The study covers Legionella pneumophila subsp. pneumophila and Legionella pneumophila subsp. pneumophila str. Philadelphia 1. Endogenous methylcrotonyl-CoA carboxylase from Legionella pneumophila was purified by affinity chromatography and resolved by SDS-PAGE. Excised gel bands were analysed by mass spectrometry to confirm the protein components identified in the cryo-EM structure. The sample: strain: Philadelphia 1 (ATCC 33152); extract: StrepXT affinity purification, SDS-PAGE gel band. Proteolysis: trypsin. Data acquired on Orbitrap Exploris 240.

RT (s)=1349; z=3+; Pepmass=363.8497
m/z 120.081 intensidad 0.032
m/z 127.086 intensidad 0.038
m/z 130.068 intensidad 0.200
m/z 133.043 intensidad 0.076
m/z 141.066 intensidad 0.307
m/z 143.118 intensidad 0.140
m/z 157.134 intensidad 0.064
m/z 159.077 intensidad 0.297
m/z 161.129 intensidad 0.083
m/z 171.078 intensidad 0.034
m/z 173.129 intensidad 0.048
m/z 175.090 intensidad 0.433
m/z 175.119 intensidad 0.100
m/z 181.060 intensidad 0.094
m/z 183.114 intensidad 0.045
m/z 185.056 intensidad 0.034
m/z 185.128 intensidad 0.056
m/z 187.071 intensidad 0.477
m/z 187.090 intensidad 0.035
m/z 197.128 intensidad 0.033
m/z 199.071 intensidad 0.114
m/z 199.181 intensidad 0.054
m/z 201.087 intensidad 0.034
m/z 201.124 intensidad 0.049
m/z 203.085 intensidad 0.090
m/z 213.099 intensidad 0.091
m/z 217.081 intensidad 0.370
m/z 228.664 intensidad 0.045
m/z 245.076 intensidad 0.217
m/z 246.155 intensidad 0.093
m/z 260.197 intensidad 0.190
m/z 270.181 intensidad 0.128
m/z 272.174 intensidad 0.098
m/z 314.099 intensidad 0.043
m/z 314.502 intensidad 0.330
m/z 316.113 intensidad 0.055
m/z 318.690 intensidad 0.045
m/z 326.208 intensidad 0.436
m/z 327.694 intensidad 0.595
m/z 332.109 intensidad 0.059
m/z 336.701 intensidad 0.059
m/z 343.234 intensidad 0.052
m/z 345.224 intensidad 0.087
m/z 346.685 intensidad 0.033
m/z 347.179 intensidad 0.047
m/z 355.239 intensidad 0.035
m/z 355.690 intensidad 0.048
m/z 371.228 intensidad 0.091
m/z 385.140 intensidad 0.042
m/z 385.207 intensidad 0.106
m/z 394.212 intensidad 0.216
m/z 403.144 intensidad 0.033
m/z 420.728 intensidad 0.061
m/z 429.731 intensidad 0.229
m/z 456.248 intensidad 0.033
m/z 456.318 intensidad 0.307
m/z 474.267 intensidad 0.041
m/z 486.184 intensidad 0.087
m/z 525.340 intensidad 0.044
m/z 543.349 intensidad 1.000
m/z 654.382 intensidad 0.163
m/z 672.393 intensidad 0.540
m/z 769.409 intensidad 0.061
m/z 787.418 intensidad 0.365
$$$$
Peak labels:
385.207	b4
175.119	y1
246.155	y2
345.224	y3
133.043	Imm-C(cam)
157.134	a2
185.128	b2
474.267	y4
456.248	b5
First choice: LAEAAC(cam)EVAR
Confidence in the match: 0.90
Modifications: carbamidomethylation on C6
Molecular formula: C44H76N14O16S
Calculated monoisotopic mass: 1088.5284 Da
Explained intensity: 7%
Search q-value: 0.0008
Source protein: Biotin carboxylase (lpg1829, Q5ZUG9)
Organism: Legionella pneumophila
Measured neutral mass: 1088.527 Da
Order taken from the database: L1-A2, E3-A4